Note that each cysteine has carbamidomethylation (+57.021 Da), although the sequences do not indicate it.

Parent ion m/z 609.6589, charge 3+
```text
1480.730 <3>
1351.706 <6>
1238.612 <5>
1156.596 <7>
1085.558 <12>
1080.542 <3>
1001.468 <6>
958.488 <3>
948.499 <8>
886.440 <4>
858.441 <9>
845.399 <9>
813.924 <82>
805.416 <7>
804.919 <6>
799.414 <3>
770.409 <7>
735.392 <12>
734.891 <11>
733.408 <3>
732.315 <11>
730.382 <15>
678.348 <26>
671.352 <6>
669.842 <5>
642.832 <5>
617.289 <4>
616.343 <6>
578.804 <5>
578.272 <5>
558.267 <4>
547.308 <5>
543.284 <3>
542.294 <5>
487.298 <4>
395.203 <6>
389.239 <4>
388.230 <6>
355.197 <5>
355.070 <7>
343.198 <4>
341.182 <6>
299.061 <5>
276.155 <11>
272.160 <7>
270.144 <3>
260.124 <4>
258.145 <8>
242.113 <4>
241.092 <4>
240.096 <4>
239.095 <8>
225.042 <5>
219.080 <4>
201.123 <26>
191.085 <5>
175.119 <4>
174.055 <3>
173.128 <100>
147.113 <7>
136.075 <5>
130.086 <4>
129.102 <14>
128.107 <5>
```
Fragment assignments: y1 at 147.113 | y2 at 276.155 | y3 at 389.239 | y5 at 547.308 | y7 at 733.408 | y9 at 948.499 | y10 at 1085.558 | y10^2 at 543.284 | y11 at 1156.596 | y11^2 at 578.804 | y12^2 at 642.832 | y13^2 at 678.348 | y14^2 at 734.891 | y15^2 at 770.409 | y16^2 at 813.924 | b2 at 201.123 | y1-18 at 129.102 | y1-17 at 130.086 | y2-18 at 258.145 | y13-17^2 at 669.842 | y16-18^2 at 804.919 | y16-17^2 at 805.416 | b3-18 at 270.144 | b4-18 at 341.182 | a2 at 173.128 | int SAI at 272.160 | int SAIA at 343.198 | y14^2 isotope at 735.392
Putative peptide: TVSAIAQAHNTSVSAIEK, almost certain, 99%
Modifications: none; Calculated mass: 1825.9534 Da; Precursor mass error: +0.8 ppm; Intensity explained: 67%; Bond coverage: 13 of 17; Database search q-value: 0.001; Neutral mass: 1825.955 Da; Cleavage: one end was not made by the enzyme

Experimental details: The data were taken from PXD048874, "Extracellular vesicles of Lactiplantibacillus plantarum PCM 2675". Sample conditions: organism: Lactiplantibacillus plantarum; strain: PCM 2675; material: extracellular vesicles; medium: MRS agar. Digest: trypsin. The spectra were recorded on Q Exactive HF.